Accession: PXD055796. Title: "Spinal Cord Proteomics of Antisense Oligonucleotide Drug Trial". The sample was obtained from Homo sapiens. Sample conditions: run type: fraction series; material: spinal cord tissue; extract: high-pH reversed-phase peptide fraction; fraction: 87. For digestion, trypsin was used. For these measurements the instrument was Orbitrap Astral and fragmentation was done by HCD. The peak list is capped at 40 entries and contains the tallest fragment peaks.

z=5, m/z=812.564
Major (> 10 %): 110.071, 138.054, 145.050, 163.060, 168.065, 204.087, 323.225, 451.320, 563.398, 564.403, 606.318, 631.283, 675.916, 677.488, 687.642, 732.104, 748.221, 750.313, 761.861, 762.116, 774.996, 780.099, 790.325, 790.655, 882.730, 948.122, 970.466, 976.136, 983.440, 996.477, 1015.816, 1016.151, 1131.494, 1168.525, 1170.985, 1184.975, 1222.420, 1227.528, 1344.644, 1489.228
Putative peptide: (tmtpro)-WDC(cam)HSN(HexNAc2Hex5)QTAFHGC(cam)MELLK(tmtpro)
Conf.: 0.90
Chemical formula: C157[13C]14H266N32[15N]4O70S3 | Bond coverage: 4 of 17 | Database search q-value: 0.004 | Source protein: Contactin-associated protein 1 (CNTNAP1, P78357) | Protein's organism: Homo sapiens | Measured neutral mass: 4057.784 Da | Order not shown by the fragments: W1-D2, C3-E15
Fragment ions: {"y1": 451.320, "Y1^3+ iso1": 1016.151, "ox HexNAc fragment": 138.054, "ox HexNAc": 204.087, "ox HexNAc-2H2O": 168.065, "y2": 564.403, "Y0^3+": 948.122, "Y1^4+": 762.116, "b2": 606.318, "Y1^3+": 1015.816, "H immonium": 110.071, "b16-17^2+": 1131.494, "y3": 677.488}